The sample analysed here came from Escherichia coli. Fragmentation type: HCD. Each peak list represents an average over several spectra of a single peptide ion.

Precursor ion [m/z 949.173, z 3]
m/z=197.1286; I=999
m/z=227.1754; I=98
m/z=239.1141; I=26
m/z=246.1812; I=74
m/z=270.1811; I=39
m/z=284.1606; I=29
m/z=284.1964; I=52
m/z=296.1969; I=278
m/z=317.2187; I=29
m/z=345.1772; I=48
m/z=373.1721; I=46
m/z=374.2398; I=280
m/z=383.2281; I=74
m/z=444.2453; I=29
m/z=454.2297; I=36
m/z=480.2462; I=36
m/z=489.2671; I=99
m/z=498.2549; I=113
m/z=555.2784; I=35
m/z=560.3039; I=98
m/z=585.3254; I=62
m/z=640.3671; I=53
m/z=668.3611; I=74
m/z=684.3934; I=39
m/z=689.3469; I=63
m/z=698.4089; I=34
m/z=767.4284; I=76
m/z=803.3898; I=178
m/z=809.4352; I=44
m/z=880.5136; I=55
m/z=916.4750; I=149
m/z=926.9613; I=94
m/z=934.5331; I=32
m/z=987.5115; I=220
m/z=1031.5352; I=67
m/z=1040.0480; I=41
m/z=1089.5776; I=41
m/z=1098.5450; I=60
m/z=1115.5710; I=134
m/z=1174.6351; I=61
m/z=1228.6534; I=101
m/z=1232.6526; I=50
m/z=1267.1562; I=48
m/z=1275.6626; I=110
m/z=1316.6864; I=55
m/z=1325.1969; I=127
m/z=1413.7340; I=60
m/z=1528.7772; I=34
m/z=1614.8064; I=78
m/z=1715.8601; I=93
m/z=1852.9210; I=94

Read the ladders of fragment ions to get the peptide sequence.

The precursor ion at m/z 949.173 carries charge 3+, so its neutral mass is 2844.497 Da.

Here is the y series, read from the C-terminus and starting from water plus a proton (19.018):
y2 246.1812: +227.1634 = possibly K + V (order not shown)
y3 317.2187: +71.0375 = A
y4 374.2398: +57.0211 = G
y5 489.2671: +115.0273 = D
y6 560.3039: +71.0368 = A
y7 689.3469: +129.0430 = E
y8 803.3898: +114.0429 = N
y9 916.4750: +113.0852 = L/I
y10 987.5115: +71.0365 = A
y11 1115.5710: +128.0595 = Q
y12 1228.6534: +113.0824 = L/I
y14 1413.7340: +185.0806 = possibly A + N, or G + Q (order not shown)
y16 1614.8064: +201.0724 = possibly N + S (order not shown)
y17 1715.8601: +101.0537 = T
y18 1852.9210: +137.0609 = H
The whole peptide (MH+) lies 992.58 above the last y ion, matching a gap that this step does not resolve

Beginning at a proton (1.007), read the b ions from the N-terminus:
b2 197.1286: +196.1213 = possibly P + V (order not shown)
b3 296.1969: +99.0683 = V
b4 383.2281: +87.0312 = S
b5 498.2549: +115.0268 = D
b6 555.2784: +57.0235 = G
b7 668.3611: +113.0827 = L/I
b8 767.4284: +99.0673 = V
b9 880.5136: +113.0852 = L/I

Given the precursor mass, the b ion at 880.5136 and the y ion at 1852.9210 break bonds that are 113.08 apart: L/I

That gives [gap 196.1213]VSDGLVLLHT[gap 201.0724][gap 185.0806]LQALNEADGA[gap 227.1634]; these steps do not settle the rest. Each L may be isoleucine.

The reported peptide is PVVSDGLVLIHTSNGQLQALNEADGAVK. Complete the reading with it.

196.1213 = PV (calculated 196.121)
201.0724 = SN (calculated 201.075)
185.0806 = GQ (calculated 185.080)
227.1634 = VK (calculated 227.163)
Whole peptide: calculated 2844.498 Da, measured 2844.497.

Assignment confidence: 0.99
Annotated peaks: 197.1286 (b2), 374.2398 (y4), 296.1969 (b3), 987.5115 (y10), 803.3898 (y8), 916.4750 (y9), 1115.5710 (y11), 1325.1969 (y26++), 498.2549 (b5), 1275.6626 (y25++), 1228.6534 (y12), 489.2671 (y5), 227.1754 (internal-LI), 560.3039 (y6), 926.9613 (y18++), 1852.9210 (y18), 1715.8601 (y17), 1614.8064 (y16), 767.4284 (b8), 246.1812 (y2), 383.2281 (b4), 668.3611 (b7), 1031.5352 (y20-NH3++), 689.3469 (y7), 1174.6351 (y23++), 1413.7340 (y14), 1098.5450 (y11-NH3), 1316.6864 (y26-NH3++), 880.5136 (b9), 640.3671 (a7), 345.1772 (y7++), 1267.1562 (y25-NH3++), 373.1721 (internal-SDGL), 809.4352 (b16++), 1040.0480 (y20++), 1089.5776 (y21++), 270.1811 (internal-GLV), 480.2462 (b5-H2O), 555.2784 (b6), 317.2187 (y3), 239.1141 (internal-HT)